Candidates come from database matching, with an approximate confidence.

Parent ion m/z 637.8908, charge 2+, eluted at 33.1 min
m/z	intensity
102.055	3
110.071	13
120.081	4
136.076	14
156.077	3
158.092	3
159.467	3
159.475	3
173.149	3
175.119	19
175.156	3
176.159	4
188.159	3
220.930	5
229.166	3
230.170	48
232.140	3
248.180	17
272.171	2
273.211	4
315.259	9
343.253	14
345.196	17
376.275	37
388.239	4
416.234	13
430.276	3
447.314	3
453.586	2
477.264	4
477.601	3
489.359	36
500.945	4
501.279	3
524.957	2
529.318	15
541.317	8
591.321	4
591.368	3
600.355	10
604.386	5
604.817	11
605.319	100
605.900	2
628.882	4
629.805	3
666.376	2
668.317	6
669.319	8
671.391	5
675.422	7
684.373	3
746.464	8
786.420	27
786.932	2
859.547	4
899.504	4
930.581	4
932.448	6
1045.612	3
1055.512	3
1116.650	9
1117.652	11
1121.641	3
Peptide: [TMT6plex]-DALAADLK[TMT6plex] (confident)
Modifications: a TMT 6/10/11-plex tag on the N-terminus and a TMT 6/10/11-plex tag on K8
Formula: C51[13C]8H101N11[15N]2O17
Monoisotopic mass: 1273.7647 Da
Explained intensity: 42%
Bonds covered: 7 of 7
Fragment annotation:
376.28,y1
489.36,y2
604.39,y3
675.42,y4
746.46,y5
859.55,y6
430.28,y6(2+)
930.58,y7
345.20,b1
416.23,b2
529.32,b3
600.36,b4
671.39,b5
786.42,b6
899.50,b7
388.24,a2
628.88,prec-18(2+)
230.17,tag ion

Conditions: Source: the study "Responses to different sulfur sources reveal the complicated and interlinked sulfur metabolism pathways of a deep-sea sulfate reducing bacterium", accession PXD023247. In terms of species, the sample is from Oceanidesulfovibrio marinus. Conditions of this sample: run type: fraction series; strain: CS1; material: cells. Proteins were proteolysed with trypsin. Acquisition details: instrument Q Exactive Plus, fragmentation HCD.